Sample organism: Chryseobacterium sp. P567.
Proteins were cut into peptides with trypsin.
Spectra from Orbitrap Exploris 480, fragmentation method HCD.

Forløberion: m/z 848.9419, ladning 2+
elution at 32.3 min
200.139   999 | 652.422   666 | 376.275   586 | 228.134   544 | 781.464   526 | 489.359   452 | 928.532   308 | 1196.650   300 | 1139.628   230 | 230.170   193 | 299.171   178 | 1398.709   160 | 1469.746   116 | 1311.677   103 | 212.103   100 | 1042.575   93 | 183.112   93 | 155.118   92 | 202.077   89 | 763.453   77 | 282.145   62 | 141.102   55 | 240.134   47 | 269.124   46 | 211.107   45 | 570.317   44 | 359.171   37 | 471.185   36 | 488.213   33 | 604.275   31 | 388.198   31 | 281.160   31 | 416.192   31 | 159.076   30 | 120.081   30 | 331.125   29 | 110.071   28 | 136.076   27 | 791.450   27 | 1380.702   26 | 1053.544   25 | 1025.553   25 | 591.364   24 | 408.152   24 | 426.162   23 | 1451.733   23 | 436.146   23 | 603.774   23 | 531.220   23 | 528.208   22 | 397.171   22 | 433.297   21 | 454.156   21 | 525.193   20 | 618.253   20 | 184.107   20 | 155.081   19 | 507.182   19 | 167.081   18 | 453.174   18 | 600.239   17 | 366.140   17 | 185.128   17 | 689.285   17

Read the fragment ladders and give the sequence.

Charge 2+ and m/z 848.9419 put the neutral mass of the precursor at 1695.869 Da.

The y series goes from the C-terminus, and its starting value is water plus a proton (19.018):
y1 376.275: +357.257 = K(+229.16)
y2 489.359: +113.084 = L/I
y3 652.422: +163.063 = Y
y4 781.464: +129.042 = E
y5 928.532: +147.068 = F
y6 1042.575: +114.043 = N
y7 1139.628: +97.053 = P
y8 1196.650: +57.022 = G
y9 1311.677: +115.027 = D
y10 1398.709: +87.032 = S
y11 1469.746: +71.037 = A
Step from the final y ion to the whole peptide (MH+): 227.13 = perhaps A + R, or L/I + N, or Q + V (order unknown)

In the b series, reading runs from the N-terminus and begins at a proton (1.007):
b2 228.134: +227.127 = perhaps A + R, or L/I + N, or Q + V (order unknown)
b3 299.171: +71.037 = A

Result: [227.127 Da]ASDGPNFEYLK[TMT6plex], incomplete where a mass is shown. Read L as L or I.

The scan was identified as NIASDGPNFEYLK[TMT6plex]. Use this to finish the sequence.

The gap of 227.127 is NI, calculated 227.127.
The whole peptide comes to 1695.867 Da, against 1695.869 measured.

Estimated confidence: firm
Fragment annotation: 200.139 is a2, 652.422 is y3, 376.275 is y1, 228.134 is b2, 781.464 is y4, 489.359 is y2, 928.532 is y5, 1196.650 is y8, 1139.628 is y7, 230.170 is intact tag, 299.171 is b3, 1398.709 is y10, 1469.746 is y11, 1311.677 is y9, 212.103 is int PN, 1042.575 is y6, 763.453 is y4-H2O, 282.145 is b3-NH3, 269.124 is int GPN, 211.107 is b2-NH3, 570.317 is y7(2+), 359.171 is int PNF, 488.213 is int PNFE, 281.160 is b3-H2O, 416.192 is int GPNF, 159.076 is int AS, 120.081 is immonium F, 331.125 is int ASDG, 136.076 is immonium Y, 1380.702 is y10-H2O, 1025.553 is y6-NH3, 1451.733 is y11-H2O, 184.107 is int PN-CO, 155.081 is int GP, 185.128 is int IA